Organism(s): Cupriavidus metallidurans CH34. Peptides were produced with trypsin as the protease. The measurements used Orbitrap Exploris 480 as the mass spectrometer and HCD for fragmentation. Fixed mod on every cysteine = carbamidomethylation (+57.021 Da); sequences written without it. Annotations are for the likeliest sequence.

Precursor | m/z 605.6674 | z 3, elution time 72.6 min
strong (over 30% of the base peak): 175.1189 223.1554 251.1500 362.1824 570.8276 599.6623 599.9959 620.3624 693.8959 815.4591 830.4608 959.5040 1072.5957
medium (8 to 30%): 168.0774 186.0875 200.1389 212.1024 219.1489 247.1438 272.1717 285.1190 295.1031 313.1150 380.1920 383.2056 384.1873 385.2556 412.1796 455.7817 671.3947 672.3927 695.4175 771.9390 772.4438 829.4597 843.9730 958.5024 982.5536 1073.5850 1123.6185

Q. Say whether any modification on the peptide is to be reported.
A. None to report.

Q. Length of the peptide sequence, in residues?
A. Number of residues: 17.

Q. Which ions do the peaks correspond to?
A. 693.8959: y(12)++, 599.9959: precursor-NH3+++, 570.8276: y(10)++, 620.3624: y(11)++, 175.1189: y(1)+, 599.6623: precursor-H2O+++, 815.4591: y(15)++, 313.1150: b(4)-NH3+, 219.1489: internal VF-CO, 412.1796: b(5)-NH3+, 772.4438: y(14)++ M+1, 455.7817: y(8)++, 168.0774: b(2)-H2O+, 771.9390: y(14)++, 385.2556: y(3)+, 843.9730: y(16)++, 186.0875: b(2)+, 247.1438: internal VF, 1123.6185: y(10)-NH3+

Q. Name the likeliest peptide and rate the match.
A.
1. QGSGVFVTEQAGIRPLR: almost certain, 99%

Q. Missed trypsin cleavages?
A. None.

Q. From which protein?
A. Transcriptional regulator, GntR-family (Rmet_1834, Q1LMB3), residues 67 to 83.

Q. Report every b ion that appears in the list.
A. b2.